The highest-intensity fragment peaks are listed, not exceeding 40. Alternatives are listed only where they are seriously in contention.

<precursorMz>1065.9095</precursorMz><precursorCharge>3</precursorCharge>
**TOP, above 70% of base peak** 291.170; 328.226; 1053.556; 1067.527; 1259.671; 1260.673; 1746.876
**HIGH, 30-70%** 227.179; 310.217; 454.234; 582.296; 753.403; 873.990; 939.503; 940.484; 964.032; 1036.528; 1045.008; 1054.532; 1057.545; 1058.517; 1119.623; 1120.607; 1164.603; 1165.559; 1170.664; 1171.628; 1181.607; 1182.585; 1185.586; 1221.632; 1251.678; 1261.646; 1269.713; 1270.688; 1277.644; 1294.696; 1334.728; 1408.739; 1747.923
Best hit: IITITGTQDQIQNAQYLLQNSVK(carb)QYSGK
Certainty: tentative
Peak assignments: 291.17 = y3+; 454.23 = y4+; 582.30 = y5+; 753.40 = y6+; 939.50 = y8+; 1053.56 = y9+; 1181.61 = y10+; 1294.70 = y11+; 227.18 = b2+; 328.23 = b3+; 1036.53 = y9-NH3+; 310.22 = b3-H2O+

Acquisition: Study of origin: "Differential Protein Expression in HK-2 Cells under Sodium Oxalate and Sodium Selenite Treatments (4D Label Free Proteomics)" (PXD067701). Sample source (organism): Homo sapiens. Recorded for this sample: strain: HK-2; material: cells; treatment: sodium oxalate. enzyme=trypsin. Fragment spectra were generated by HCD and measured on Q Exactive.